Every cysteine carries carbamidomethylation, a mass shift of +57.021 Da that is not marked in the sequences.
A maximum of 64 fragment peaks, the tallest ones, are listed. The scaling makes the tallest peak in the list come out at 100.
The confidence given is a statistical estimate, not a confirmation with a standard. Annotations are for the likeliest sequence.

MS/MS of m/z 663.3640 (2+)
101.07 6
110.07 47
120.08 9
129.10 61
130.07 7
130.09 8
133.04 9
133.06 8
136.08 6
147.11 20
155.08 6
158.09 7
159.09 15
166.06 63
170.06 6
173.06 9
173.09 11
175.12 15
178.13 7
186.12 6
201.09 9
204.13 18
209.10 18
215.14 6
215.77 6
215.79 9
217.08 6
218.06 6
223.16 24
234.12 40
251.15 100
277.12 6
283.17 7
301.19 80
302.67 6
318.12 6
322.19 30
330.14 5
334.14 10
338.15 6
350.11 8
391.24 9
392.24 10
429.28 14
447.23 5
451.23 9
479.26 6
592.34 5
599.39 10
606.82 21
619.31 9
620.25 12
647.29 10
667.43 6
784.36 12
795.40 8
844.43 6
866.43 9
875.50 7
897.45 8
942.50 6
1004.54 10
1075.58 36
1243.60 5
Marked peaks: 147.11 (y1 +K); 204.13 (y2 +G); 301.19 (y3 +P); 429.28 (y4 +K); 599.39 (y6 +GL); 875.50 (y8 +FE); 1004.54 (y9 +E); 1075.58 (y10 +A); 606.82 (y11(2+) +H); 251.15 (b2 +IH); 322.19 (b3 +A); 451.23 (b4 +E); 784.36 (b7 +FEG); 897.45 (b8 +L); 129.10 (y1-H2O); 130.09 (y1-NH3); 186.12 (y2-H2O); 283.17 (y3-H2O); 223.16 (a2); 155.08 (PG internal); 173.09 (AE-CO internal); 201.09 (AE internal); 209.10 (HA internal); 277.12 (EF internal); 334.14 (FEG internal); 338.15 (HAE internal); 447.23 (FEGL internal); 110.07 (Imm-H); 120.08 (Imm-F)
Interpretation: IHAEFEGLKPGK
Confidence in the match: 99%
Mods: none
Formula: C61H96N16O17
Theoretical neutral mass: 1324.7139 Da
Precursor mass error: -0.4 ppm
Share of listed intensity explained: 63%
Source protein: Superoxide dismutase [Cu-Zn] (A0A068Y2L5)
Protein positions: 28-39

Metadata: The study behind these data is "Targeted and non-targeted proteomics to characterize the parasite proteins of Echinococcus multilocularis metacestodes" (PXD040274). Biological source: Echinococcus multilocularis. The protease here was trypsin. Dissociation method: HCD.